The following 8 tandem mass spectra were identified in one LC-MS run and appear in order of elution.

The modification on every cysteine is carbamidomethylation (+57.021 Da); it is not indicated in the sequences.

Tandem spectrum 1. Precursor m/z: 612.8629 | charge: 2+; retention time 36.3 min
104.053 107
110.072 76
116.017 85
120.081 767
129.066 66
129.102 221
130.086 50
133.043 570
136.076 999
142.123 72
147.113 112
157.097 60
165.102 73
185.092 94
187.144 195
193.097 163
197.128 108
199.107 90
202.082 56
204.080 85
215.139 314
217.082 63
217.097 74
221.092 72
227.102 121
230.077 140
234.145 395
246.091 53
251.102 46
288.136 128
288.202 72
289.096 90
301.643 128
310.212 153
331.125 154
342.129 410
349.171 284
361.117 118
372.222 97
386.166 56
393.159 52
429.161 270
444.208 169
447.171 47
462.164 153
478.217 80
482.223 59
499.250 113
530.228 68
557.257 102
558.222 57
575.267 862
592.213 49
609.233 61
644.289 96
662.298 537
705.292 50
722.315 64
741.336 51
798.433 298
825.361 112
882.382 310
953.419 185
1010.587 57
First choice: ITIVPTIDGPAK (confidence 0.90)
Molecular formula: C56H97N13O17
Bond coverage: 4 of 11
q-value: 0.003
Peak identities:
104.053 107 unassigned
110.072 76 unassigned
116.017 85 unassigned
120.081 767 unassigned
129.066 66 unassigned
129.102 221 y1-18
130.086 50 y1-17
133.043 570 unassigned
136.076 999 unassigned
142.123 72 unassigned
147.113 112 y1
157.097 60 unassigned
165.102 73 unassigned
185.092 94 unassigned
187.144 195 a2
193.097 163 unassigned
197.128 108 b2-18
199.107 90 unassigned
202.082 56 unassigned
204.080 85 unassigned
215.139 314 b2
217.082 63 unassigned
217.097 74 unassigned
221.092 72 unassigned
227.102 121 unassigned
230.077 140 unassigned
234.145 395 unassigned
246.091 53 unassigned
251.102 46 unassigned
288.136 128 unassigned
288.202 72 unassigned
289.096 90 unassigned
301.643 128 unassigned
310.212 153 b3-18
331.125 154 unassigned
342.129 410 unassigned
349.171 284 unassigned
361.117 118 unassigned
372.222 97 y4
386.166 56 unassigned
393.159 52 unassigned
429.161 270 unassigned
444.208 169 unassigned
447.171 47 unassigned
462.164 153 unassigned
478.217 80 unassigned
482.223 59 unassigned
499.250 113 unassigned
530.228 68 unassigned
557.257 102 unassigned
558.222 57 unassigned
575.267 862 unassigned
592.213 49 unassigned
609.233 61 unassigned
644.289 96 unassigned
662.298 537 unassigned
705.292 50 unassigned
722.315 64 unassigned
741.336 51 unassigned
798.433 298 y8
825.361 112 unassigned
882.382 310 unassigned
953.419 185 unassigned
1010.587 57 y10
Likely also present: ITDNMFCAGYSPEDSK [z=3] - 234.145 = y2 | 349.171 = y3 | 444.208 = b4 | 478.217 = y4 | 575.267 = y5 | 662.298 = y6 | 722.315 = b6 | 825.361 = y7 | 882.382 = y8 | 953.419 = y9

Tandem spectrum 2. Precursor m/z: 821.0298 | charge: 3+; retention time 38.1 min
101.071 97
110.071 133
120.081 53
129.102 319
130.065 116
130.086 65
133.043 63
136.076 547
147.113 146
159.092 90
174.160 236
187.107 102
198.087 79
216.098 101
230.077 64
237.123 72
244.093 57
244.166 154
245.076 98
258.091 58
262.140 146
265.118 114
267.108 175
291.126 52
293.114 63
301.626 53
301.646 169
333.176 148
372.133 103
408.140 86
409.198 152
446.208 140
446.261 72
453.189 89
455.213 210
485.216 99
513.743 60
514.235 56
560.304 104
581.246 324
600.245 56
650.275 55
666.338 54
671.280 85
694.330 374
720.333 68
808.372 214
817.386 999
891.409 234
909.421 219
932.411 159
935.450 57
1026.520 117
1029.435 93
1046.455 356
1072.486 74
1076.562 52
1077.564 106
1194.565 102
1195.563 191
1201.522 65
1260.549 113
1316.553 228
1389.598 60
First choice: HEWQINTYEDVNDPCNLADK (confidence 0.99)
Molecular formula: C105H153N29O38S
Bond coverage: 18 of 19
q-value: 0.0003
Peak identities:
101.071 97 immonium Q
110.071 133 immonium H
120.081 53 unassigned
129.102 319 y1-18
130.065 116 unassigned
130.086 65 y1-17
133.043 63 immonium C(cam)
136.076 547 immonium Y
147.113 146 y1
159.092 90 immonium W
174.160 236 unassigned
187.107 102 unassigned
198.087 79 int NT-18
216.098 101 int NT
230.077 64 int ND
237.123 72 int TY-28
244.093 57 unassigned
244.166 154 unassigned
245.076 98 int ED
258.091 58 int PC
262.140 146 y2
265.118 114 int TY
267.108 175 b2
291.126 52 b4^2
293.114 63 int YE
301.626 53 unassigned
301.646 169 unassigned
333.176 148 y3
372.133 103 int PCN
408.140 86 int YED
409.198 152 y7^2
446.208 140 b7-18^2
446.261 72 y4
453.189 89 b3
455.213 210 b7^2
485.216 99 int PCNL
513.743 60 unassigned
514.235 56 unassigned
560.304 104 y5
581.246 324 b4
600.245 56 unassigned
650.275 55 unassigned
666.338 54 a5
671.280 85 int PCNLAD
694.330 374 b5
720.333 68 y6
808.372 214 b6
817.386 999 y7
891.409 234 b7-18
909.421 219 b7
932.411 159 y8
935.450 57 unassigned
1026.520 117 unassigned
1029.435 93 y9-17
1046.455 356 y9
1072.486 74 b8
1076.562 52 unassigned
1077.564 106 unassigned
1194.565 102 unassigned
1195.563 191 unassigned
1201.522 65 b9
1260.549 113 y11
1316.553 228 b10
1389.598 60 y12

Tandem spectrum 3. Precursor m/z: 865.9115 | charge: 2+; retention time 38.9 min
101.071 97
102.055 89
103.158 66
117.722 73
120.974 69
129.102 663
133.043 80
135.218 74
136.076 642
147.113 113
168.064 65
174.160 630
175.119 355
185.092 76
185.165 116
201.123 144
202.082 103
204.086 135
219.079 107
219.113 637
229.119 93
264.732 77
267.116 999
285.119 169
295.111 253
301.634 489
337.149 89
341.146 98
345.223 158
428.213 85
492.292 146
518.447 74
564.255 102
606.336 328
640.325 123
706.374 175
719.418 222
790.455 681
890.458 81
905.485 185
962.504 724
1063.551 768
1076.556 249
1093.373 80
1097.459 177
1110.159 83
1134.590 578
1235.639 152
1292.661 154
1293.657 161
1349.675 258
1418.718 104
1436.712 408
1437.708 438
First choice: YMSGGTATGDAINFAVR (confidence 0.99)
Molecular formula: C74H115N21O25S
Bond coverage: 14 of 16
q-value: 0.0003
Peak identities:
101.071 97 unassigned
102.055 89 unassigned
103.158 66 unassigned
117.722 73 unassigned
120.974 69 unassigned
129.102 663 unassigned
133.043 80 unassigned
135.218 74 unassigned
136.076 642 immonium Y
147.113 113 unassigned
168.064 65 unassigned
174.160 630 unassigned
175.119 355 y1
185.092 76 unassigned
185.165 116 unassigned
201.123 144 unassigned
202.082 103 int SGG
204.086 135 unassigned
219.079 107 int MS
219.113 637 int FA
229.119 93 unassigned
264.732 77 unassigned
267.116 999 a2
285.119 169 unassigned
295.111 253 b2
301.634 489 unassigned
337.149 89 unassigned
341.146 98 unassigned
345.223 158 y3
428.213 85 unassigned
492.292 146 y4
518.447 74 unassigned
564.255 102 unassigned
606.336 328 y5
640.325 123 unassigned
706.374 175 unassigned
719.418 222 y6
790.455 681 y7
890.458 81 unassigned
905.485 185 y8
962.504 724 y9
1063.551 768 y10
1076.556 249 unassigned
1093.373 80 unassigned
1097.459 177 unassigned
1110.159 83 unassigned
1134.590 578 y11
1235.639 152 y12
1292.661 154 y13
1293.657 161 y13+i
1349.675 258 y14
1418.718 104 unassigned
1436.712 408 y15
1437.708 438 y15+i

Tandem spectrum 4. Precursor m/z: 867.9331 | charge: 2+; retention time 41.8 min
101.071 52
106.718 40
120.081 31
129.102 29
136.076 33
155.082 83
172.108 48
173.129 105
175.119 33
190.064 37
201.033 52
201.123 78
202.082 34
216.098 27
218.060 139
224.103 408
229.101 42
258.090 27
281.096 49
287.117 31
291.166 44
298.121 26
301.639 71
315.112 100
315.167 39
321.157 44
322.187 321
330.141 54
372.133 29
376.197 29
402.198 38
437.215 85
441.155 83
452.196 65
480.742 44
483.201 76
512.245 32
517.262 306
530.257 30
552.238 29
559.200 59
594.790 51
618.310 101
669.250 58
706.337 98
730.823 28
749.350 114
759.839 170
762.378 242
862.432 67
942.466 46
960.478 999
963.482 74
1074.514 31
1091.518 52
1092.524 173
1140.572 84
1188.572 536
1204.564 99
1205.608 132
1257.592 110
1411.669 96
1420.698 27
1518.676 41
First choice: SLNSQIETIMTPEGSK (confidence 0.99)
Molecular formula: C72H123N19O28S
Bond coverage: 11 of 15
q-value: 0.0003
Peak identities:
101.071 52 immonium Q
106.718 40 unassigned
120.081 31 unassigned
129.102 29 y1-18
136.076 33 unassigned
155.082 83 unassigned
172.108 48 unassigned
173.129 105 a2
175.119 33 unassigned
190.064 37 unassigned
201.033 52 unassigned
201.123 78 b2
202.082 34 unassigned
216.098 27 unassigned
218.060 139 unassigned
224.103 408 unassigned
229.101 42 unassigned
258.090 27 unassigned
281.096 49 unassigned
287.117 31 unassigned
291.166 44 y3
298.121 26 unassigned
301.639 71 unassigned
315.112 100 unassigned
315.167 39 b3
321.157 44 unassigned
322.187 321 unassigned
330.141 54 int NSQ
372.133 29 unassigned
376.197 29 unassigned
402.198 38 b4
437.215 85 unassigned
441.155 83 unassigned
452.196 65 unassigned
480.742 44 unassigned
483.201 76 unassigned
512.245 32 b5-18
517.262 306 y5
530.257 30 b5
552.238 29 unassigned
559.200 59 unassigned
594.790 51 y11-17^2
618.310 101 y6
669.250 58 unassigned
706.337 98 unassigned
730.823 28 unassigned
749.350 114 y7
759.839 170 unassigned
762.378 242 unassigned
862.432 67 y8
942.466 46 unassigned
960.478 999 unassigned
963.482 74 y9
1074.514 31 y10-18
1091.518 52 unassigned
1092.524 173 y10
1140.572 84 unassigned
1188.572 536 y11-17
1204.564 99 unassigned
1205.608 132 y11
1257.592 110 unassigned
1411.669 96 unassigned
1420.698 27 y13
1518.676 41 unassigned
Likely also present: GCPGCPM[+15.9949]PTPLDDFR [z=2] - 175.119 = y1 | 218.060 = b2 | 315.112 = b3 | 322.187 = y2 | 372.133 = b4 | 437.215 = y3 | 552.238 = y4 | 762.378 = y6 | 960.478 = y8 | 1204.564 = y10 | 1518.676 = y13

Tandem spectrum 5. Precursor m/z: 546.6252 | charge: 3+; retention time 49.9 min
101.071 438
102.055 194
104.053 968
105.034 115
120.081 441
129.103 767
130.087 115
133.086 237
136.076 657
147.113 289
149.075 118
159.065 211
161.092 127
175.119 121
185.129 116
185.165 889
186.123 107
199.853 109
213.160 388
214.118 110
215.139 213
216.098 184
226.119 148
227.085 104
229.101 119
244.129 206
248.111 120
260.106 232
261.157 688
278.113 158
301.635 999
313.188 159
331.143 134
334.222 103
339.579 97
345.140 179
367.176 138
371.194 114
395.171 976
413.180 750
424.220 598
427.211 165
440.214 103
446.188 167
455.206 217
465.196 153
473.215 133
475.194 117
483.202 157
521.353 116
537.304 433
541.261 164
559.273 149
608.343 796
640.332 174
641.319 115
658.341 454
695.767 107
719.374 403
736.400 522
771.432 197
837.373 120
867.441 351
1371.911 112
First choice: VLTSQELMQALYNK (confidence 0.99)
Molecular formula: C72H120N18O23S
Bond coverage: 9 of 13
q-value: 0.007
Peak identities:
101.071 438 immonium Q
102.055 194 immonium E
104.053 968 immonium M
105.034 115 unassigned
120.081 441 unassigned
129.103 767 y1-18
130.087 115 y1-17
133.086 237 unassigned
136.076 657 immonium Y
147.113 289 y1
149.075 118 unassigned
159.065 211 unassigned
161.092 127 unassigned
175.119 121 unassigned
185.129 116 int AL
185.165 889 a2
186.123 107 unassigned
199.853 109 unassigned
213.160 388 b2
214.118 110 unassigned
215.139 213 int LT
216.098 184 int SQ
226.119 148 unassigned
227.085 104 unassigned
229.101 119 unassigned
244.129 206 y2-17
248.111 120 unassigned
260.106 232 int MQ
261.157 688 y2
278.113 158 int YN
301.635 999 unassigned
313.188 159 int QAL
331.143 134 int MQA
334.222 103 unassigned
339.579 97 unassigned
345.140 179 int SQE
367.176 138 unassigned
371.194 114 int QEL
395.171 976 unassigned
413.180 750 unassigned
424.220 598 y3
427.211 165 unassigned
440.214 103 unassigned
446.188 167 int TSQE
455.206 217 unassigned
465.196 153 unassigned
473.215 133 unassigned
475.194 117 unassigned
483.202 157 unassigned
521.353 116 unassigned
537.304 433 y4
541.261 164 unassigned
559.273 149 unassigned
608.343 796 y5
640.332 174 b6-18
641.319 115 b6-17
658.341 454 b6
695.767 107 unassigned
719.374 403 y6-17
736.400 522 y6
771.432 197 b7
837.373 120 unassigned
867.441 351 y7
1371.911 112 unassigned

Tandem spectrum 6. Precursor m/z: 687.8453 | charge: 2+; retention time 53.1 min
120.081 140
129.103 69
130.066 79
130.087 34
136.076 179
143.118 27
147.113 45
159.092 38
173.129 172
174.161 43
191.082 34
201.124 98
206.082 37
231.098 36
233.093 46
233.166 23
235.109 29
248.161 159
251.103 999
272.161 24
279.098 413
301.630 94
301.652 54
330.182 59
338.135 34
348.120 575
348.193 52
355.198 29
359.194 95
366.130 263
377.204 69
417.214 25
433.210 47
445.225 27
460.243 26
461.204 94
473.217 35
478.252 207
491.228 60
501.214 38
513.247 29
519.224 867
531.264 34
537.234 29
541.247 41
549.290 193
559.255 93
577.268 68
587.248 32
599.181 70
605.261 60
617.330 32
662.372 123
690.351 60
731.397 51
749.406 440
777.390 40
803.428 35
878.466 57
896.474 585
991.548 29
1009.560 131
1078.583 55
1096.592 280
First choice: DYSLFSLATETK (confidence 0.99)
Molecular formula: C62H95N13O22
Bond coverage: 10 of 11
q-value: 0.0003
Peak identities:
120.081 140 immonium F
129.103 69 y1-18
130.066 79 unassigned
130.087 34 y1-17
136.076 179 immonium Y
143.118 27 unassigned
147.113 45 y1
159.092 38 unassigned
173.129 172 int SL-28
174.161 43 unassigned
191.082 34 unassigned
201.124 98 int SL
206.082 37 unassigned
231.098 36 int TE
233.093 46 unassigned
233.166 23 unassigned
235.109 29 int FS
248.161 159 y2
251.103 999 a2
272.161 24 int SLA
279.098 413 b2
301.630 94 unassigned
301.652 54 unassigned
330.182 59 int SLF-18
338.135 34 a3
348.120 575 b3-18
348.193 52 int SLF
355.198 29 unassigned
359.194 95 y3-18
366.130 263 b3
377.204 69 y3
417.214 25 unassigned
433.210 47 unassigned
445.225 27 unassigned
460.243 26 y4-18
461.204 94 b4-18
473.217 35 unassigned
478.252 207 y4
491.228 60 unassigned
501.214 38 unassigned
513.247 29 unassigned
519.224 867 unassigned
531.264 34 unassigned
537.234 29 unassigned
541.247 41 unassigned
549.290 193 y5
559.255 93 unassigned
577.268 68 unassigned
587.248 32 unassigned
599.181 70 unassigned
605.261 60 unassigned
617.330 32 unassigned
662.372 123 y6
690.351 60 unassigned
731.397 51 y7-18
749.406 440 y7
777.390 40 unassigned
803.428 35 unassigned
878.466 57 y8-18
896.474 585 y8
991.548 29 y9-18
1009.560 131 y9
1078.583 55 y10-18
1096.592 280 y10

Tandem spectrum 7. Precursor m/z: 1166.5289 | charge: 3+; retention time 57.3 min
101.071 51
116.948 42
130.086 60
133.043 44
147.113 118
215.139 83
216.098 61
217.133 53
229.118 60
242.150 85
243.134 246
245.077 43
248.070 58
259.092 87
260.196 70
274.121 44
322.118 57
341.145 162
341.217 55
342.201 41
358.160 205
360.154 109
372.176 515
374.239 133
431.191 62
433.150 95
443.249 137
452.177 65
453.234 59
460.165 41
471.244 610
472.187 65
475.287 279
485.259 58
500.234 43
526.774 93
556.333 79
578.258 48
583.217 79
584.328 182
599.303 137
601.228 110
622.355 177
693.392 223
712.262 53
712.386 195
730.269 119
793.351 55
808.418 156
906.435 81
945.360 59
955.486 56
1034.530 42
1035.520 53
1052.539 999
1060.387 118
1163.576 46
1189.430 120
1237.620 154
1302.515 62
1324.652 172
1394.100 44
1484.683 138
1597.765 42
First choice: IEEVIQPDQMEESQDELCSGQPFDAFTNIK (confidence 0.99)
Molecular formula: C149H229N37O56S2
Bond coverage: 18 of 29
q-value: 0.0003
Peak identities:
101.071 51 immonium Q
116.948 42 unassigned
130.086 60 y1-17
133.043 44 immonium C(cam)
147.113 118 y1
215.139 83 a2
216.098 61 int SQ
217.133 53 unassigned
229.118 60 int EV
242.150 85 int IQ
243.134 246 b2
245.077 43 int DE
248.070 58 int CS
259.092 87 int EE
260.196 70 y2
274.121 44 int LC
322.118 57 unassigned
341.145 162 int QPD
341.217 55 int VIQ
342.201 41 int EVI
358.160 205 int EEV
360.154 109 int PFD
372.176 515 b3
374.239 133 y3
431.191 62 int PFDA
433.150 95 int CSGQ
443.249 137 a4
452.177 65 unassigned
453.234 59 b4-18
460.165 41 int ESQD
471.244 610 b4
472.187 65 int PDQM
475.287 279 y4
485.259 58 unassigned
500.234 43 unassigned
526.774 93 y9^2
556.333 79 a5
578.258 48 int PFDAF
583.217 79 unassigned
584.328 182 b5
599.303 137 unassigned
601.228 110 int PDQME
622.355 177 y5
693.392 223 y6
712.262 53 unassigned
712.386 195 b6
730.269 119 int PDQMEE
793.351 55 unassigned
808.418 156 y7
906.435 81 unassigned
945.360 59 unassigned
955.486 56 y8
1034.530 42 unassigned
1035.520 53 unassigned
1052.539 999 unassigned
1060.387 118 unassigned
1163.576 46 y10-17
1189.430 120 unassigned
1237.620 154 y11
1302.515 62 unassigned
1324.652 172 y12
1394.100 44 unassigned
1484.683 138 y13
1597.765 42 y14

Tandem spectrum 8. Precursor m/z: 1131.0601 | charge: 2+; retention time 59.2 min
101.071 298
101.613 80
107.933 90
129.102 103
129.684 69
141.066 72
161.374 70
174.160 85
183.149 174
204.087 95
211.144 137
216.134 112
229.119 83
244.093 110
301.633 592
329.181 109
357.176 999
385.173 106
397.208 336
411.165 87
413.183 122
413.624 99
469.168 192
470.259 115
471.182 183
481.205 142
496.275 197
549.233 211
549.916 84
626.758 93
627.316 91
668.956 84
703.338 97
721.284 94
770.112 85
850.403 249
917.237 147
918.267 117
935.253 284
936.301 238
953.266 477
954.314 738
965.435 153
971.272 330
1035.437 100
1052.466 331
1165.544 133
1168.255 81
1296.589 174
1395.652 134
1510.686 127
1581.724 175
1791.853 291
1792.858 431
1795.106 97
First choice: IDQLPIADVMISDFGEQNQK (confidence 0.99)
Molecular formula: C98H157N25O34S
Bond coverage: 12 of 19
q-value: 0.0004
Peak identities:
101.071 298 immonium Q
101.613 80 unassigned
107.933 90 unassigned
129.102 103 y1-18
129.684 69 unassigned
141.066 72 unassigned
161.374 70 unassigned
174.160 85 unassigned
183.149 174 unassigned
204.087 95 unassigned
211.144 137 unassigned
216.134 112 unassigned
229.119 83 b2
244.093 110 unassigned
301.633 592 unassigned
329.181 109 a3
357.176 999 b3
385.173 106 unassigned
397.208 336 int PIAD
411.165 87 unassigned
413.183 122 unassigned
413.624 99 unassigned
469.168 192 unassigned
470.259 115 b4
471.182 183 unassigned
481.205 142 unassigned
496.275 197 int PIADV
549.233 211 unassigned
549.916 84 unassigned
626.758 93 unassigned
627.316 91 int PIADVM
668.956 84 unassigned
703.338 97 y6
721.284 94 unassigned
770.112 85 unassigned
850.403 249 y7
917.237 147 unassigned
918.267 117 unassigned
935.253 284 unassigned
936.301 238 unassigned
953.266 477 unassigned
954.314 738 unassigned
965.435 153 y8
971.272 330 unassigned
1035.437 100 y9-17
1052.466 331 y9
1165.544 133 y10
1168.255 81 unassigned
1296.589 174 y11
1395.652 134 y12
1510.686 127 y13
1581.724 175 y14
1791.853 291 y16
1792.858 431 y16+i
1795.106 97 unassigned

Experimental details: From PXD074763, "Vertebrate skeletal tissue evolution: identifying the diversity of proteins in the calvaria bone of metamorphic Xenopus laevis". The sample under study is from Xenopus laevis. Sample details: material: calvaria bone (frontoparietal); time: stage NF60 (metamorphic tadpole). Proteins were cut into peptides with trypsin. Spectra were acquired by HCD fragmentation; the instrument was Q Exactive HF-X.